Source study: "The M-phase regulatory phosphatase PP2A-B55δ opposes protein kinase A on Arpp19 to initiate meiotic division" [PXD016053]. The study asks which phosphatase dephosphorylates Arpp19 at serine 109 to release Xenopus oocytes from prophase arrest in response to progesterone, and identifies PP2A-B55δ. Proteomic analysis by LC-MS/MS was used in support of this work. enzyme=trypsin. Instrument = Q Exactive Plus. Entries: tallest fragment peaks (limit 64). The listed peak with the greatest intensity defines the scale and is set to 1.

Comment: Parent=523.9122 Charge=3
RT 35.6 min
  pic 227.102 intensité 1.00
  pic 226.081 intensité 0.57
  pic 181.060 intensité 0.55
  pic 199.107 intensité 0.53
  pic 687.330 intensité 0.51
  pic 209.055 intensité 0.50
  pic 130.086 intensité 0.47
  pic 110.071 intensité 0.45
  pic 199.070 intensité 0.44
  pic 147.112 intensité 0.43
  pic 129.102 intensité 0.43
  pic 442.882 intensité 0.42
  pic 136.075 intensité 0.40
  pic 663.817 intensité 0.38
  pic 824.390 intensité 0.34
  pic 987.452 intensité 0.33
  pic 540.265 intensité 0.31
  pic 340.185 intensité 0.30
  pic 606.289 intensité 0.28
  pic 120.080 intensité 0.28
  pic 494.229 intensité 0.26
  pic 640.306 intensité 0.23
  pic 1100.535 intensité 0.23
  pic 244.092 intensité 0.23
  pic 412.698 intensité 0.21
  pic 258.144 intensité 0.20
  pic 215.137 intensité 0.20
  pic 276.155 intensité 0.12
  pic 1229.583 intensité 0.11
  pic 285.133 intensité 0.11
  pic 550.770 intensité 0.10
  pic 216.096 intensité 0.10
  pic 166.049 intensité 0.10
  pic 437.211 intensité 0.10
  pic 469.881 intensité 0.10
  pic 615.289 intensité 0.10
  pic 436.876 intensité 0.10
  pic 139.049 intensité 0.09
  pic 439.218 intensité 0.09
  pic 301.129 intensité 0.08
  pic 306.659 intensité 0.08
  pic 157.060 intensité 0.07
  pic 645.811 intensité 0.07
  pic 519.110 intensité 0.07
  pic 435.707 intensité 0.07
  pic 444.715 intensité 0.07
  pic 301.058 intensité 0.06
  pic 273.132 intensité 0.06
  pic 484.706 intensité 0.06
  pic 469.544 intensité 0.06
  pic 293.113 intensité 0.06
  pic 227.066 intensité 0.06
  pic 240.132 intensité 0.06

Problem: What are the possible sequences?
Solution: {"ENPEIYHFTYEK": "near certain, 99%"}

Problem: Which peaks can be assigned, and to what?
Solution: y1 (147.112), y2 (276.155), y3 (439.218), y4 (540.265), y5 (687.330), y6 (824.390), y6^2+ (412.698), y7 (987.452), y7^2+ (494.229), y8 (1100.535), y8^2+ (550.770), y9 (1229.583), y9^2+ (615.289), y10^2+ (663.817), y10^3+ (442.882), b2 (244.092), y1-H2O (129.102), y1-NH3 (130.086), y2-H2O (258.144), y9-H2O^2+ (606.289), b2-H2O (226.081), b2-NH3 (227.066), a2 (216.096), internal PE-CO (199.107), internal PE (227.102), internal YH-CO (273.132), internal HF (285.133), internal YE (293.113), internal YH (301.129), internal PEI (340.185), internal PEIYH (640.306), Imm-H (110.071), Imm-F (120.080), Imm-Y (136.075)